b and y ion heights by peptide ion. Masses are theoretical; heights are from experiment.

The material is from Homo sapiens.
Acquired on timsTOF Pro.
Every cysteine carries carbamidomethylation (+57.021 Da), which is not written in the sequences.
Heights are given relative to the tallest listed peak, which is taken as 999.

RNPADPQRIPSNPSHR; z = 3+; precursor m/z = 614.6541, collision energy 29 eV
mz 397.699 intens 279 y7^2
mz 496.263 intens 230 y4
mz 554.268 intens 634 b5
mz 610.306 intens 221 y5
mz 644.847 intens 999 y11^2
mz 673.850 intens 500 b12^2
mz 786.406 intens 240 y14^2
mz 794.390 intens 183 y7
mz 843.427 intens 403 y15^2
mz 907.474 intens 202 y8
mz 1232.649 intens 384 b11

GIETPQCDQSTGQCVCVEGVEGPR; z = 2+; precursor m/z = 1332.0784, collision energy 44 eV
mz 458.236 intens 716 y4
mz 614.326 intens 528 y6
mz 1029.431 intens 245 b9
mz 1402.590 intens 999 b13
mz 1661.689 intens 207 b15

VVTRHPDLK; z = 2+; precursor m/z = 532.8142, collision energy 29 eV
mz 260.197 intens 916 y2
mz 456.293 intens 749 b4
mz 472.277 intens 680 y4
mz 593.352 intens 846 b5
mz 765.437 intens 291 y6
mz 805.432 intens 763 b7
mz 866.484 intens 541 y7
mz 918.516 intens 999 b8
mz 965.553 intens 389 y8

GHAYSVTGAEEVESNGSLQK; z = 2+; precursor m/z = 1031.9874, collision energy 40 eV
mz 532.309 intens 452 y5
mz 615.289 intens 207 b6
mz 646.352 intens 584 y6
mz 716.336 intens 867 b7
mz 733.384 intens 358 y7
mz 862.427 intens 415 y8
mz 1201.548 intens 377 b12
mz 1330.591 intens 207 b13
mz 1347.639 intens 999 y13
mz 1417.623 intens 999 b14

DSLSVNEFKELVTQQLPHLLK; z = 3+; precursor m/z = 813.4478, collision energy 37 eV
mz 203.066 intens 450 b2
mz 260.197 intens 252 y2
mz 316.150 intens 432 b3
mz 373.281 intens 828 y3
mz 403.182 intens 414 b4
mz 488.801 intens 288 y8^2
mz 502.251 intens 324 b5
mz 510.340 intens 180 y4
mz 539.324 intens 477 y9^2
mz 575.275 intens 522 b10^2
mz 588.859 intens 279 y10^2
mz 607.393 intens 639 y5
mz 616.294 intens 864 b6
mz 681.351 intens 90 b12^2
mz 720.477 intens 999 y6
mz 731.875 intens 90 b13^2
mz 745.336 intens 396 b7
mz 773.969 intens 243 y13^2
mz 848.535 intens 351 y7
mz 892.405 intens 90 b8
mz 912.025 intens 612 y15^2
mz 916.475 intens 81 b16^2
mz 969.046 intens 432 y16^2
mz 976.594 intens 162 y8
mz 1018.581 intens 513 y17^2
mz 1020.500 intens 270 b9
mz 1033.531 intens 90 b18^2
mz 1062.097 intens 333 y18^2
mz 1077.641 intens 189 y9
mz 1090.073 intens 270 b19^2
mz 1118.639 intens 171 y19^2
mz 1146.615 intens 81 b20^2
mz 1149.542 intens 477 b10
mz 1162.155 intens 207 y20^2
mz 1262.626 intens 405 b11
mz 1289.794 intens 90 y11
mz 1361.695 intens 216 b12
mz 1546.932 intens 522 y13

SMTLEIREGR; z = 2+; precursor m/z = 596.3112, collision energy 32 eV
mz 320.127 intens 512 b3
mz 433.212 intens 548 b4
mz 630.368 intens 731 y5
mz 675.338 intens 110 b6
mz 759.411 intens 999 y6
mz 872.495 intens 244 y7

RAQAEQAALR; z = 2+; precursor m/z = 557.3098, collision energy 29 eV
mz 228.146 intens 810 b2
mz 288.203 intens 844 y2
mz 556.284 intens 413 b5
mz 558.336 intens 999 y5
mz 684.342 intens 603 b6
mz 755.379 intens 344 b7
mz 758.416 intens 861 y7
mz 826.417 intens 465 b8
mz 939.501 intens 586 b9

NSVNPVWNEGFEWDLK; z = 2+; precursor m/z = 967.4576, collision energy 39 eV
mz 260.197 intens 213 y2
mz 301.151 intens 514 b3
mz 375.224 intens 360 y3
mz 415.194 intens 999 b4
mz 512.246 intens 257 b5
mz 561.303 intens 272 y4
mz 611.315 intens 558 b6
mz 690.346 intens 470 y5
mz 797.394 intens 66 b7
mz 894.436 intens 250 y7
mz 911.437 intens 272 b8
mz 1023.478 intens 257 y8
mz 1040.480 intens 73 b9
mz 1137.521 intens 162 y9
mz 1244.569 intens 323 b11
mz 1323.600 intens 448 y10
mz 1373.612 intens 287 b12
mz 1422.669 intens 147 y11
mz 1519.722 intens 250 y12
mz 1559.691 intens 73 b13
mz 1633.765 intens 81 y13
mz 1674.718 intens 66 b14